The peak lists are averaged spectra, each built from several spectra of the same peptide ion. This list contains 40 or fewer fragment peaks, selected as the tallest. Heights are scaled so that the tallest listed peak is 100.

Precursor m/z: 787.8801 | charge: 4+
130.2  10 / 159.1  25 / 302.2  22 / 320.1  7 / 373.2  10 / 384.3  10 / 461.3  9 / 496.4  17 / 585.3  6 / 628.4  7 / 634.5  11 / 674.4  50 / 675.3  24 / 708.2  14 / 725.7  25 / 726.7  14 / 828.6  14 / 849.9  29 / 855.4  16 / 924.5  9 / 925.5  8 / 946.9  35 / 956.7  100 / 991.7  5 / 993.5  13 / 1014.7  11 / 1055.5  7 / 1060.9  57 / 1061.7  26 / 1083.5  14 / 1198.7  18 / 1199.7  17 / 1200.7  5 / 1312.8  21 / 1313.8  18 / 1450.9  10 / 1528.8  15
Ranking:
#1 DWM[Oxidation]GSVYSSPIPDTFHNGQWIAFLHVK (0.90)
Mods: oxidation on M3; Chemical formula: C147H206N36O40S; Calculated monoisotopic mass: 3147.4913 Da; Cleavages seen: 8 of 26
Ion assignments:
- y18++, 1060.9
- y16-H2O++ or y16-NH3++, 946.9
- y14++, 849.9
- W immonium, 159.1
- y12++, 725.7
- b2+, 302.2
- y11+, 1312.8
- y10+, 1198.7
- y11+ iso1, 1313.8
- y4+, 496.4
- y10+ iso1, 1199.7
- b7+, 855.4
- y1-NH3+, 130.2
- b8-H2O+, 924.5

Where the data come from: Sample origin: Zea mays. Method used for fragmentation: HCD. Fragment masses are of low resolution, good to about 0.5 m/z.